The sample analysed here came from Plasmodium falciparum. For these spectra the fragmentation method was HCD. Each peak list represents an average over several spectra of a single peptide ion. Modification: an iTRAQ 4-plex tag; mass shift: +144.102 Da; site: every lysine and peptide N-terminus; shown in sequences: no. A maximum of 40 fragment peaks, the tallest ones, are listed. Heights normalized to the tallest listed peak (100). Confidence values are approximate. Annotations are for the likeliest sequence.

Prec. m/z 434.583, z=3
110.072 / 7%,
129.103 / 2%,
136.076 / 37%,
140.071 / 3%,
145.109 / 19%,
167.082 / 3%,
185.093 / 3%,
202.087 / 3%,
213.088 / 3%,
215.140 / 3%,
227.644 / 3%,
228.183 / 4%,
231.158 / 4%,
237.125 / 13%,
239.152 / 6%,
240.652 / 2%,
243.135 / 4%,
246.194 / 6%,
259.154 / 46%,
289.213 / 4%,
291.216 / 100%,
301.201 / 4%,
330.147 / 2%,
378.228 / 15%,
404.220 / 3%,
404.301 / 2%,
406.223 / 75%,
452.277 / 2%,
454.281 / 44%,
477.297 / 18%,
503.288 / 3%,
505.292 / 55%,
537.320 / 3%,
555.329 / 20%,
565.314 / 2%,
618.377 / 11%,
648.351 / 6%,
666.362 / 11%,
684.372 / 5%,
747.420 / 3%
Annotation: [(291.22, "y1"), (454.28, "y2"), (227.64, "y2^2"), (555.33, "y3"), (684.37, "y4"), (259.15, "b1"), (406.22, "b2"), (505.29, "b3"), (618.38, "b4"), (747.42, "b5"), (537.32, "y3-H2O"), (666.36, "y4-H2O"), (231.16, "a1"), (378.23, "a2"), (477.30, "a3"), (215.14, "internal-LE-CO"), (243.14, "internal-LE"), (136.08, "Imm-Y"), (145.11, "whole tag")]
Proposed peptides:
#1 NFVLETYK	0.99
Modified residues: only the fixed ones
Monoisotopic mass: 1300.7271 Da
Matched intensity: 85%
Bonds covered: 7 of 7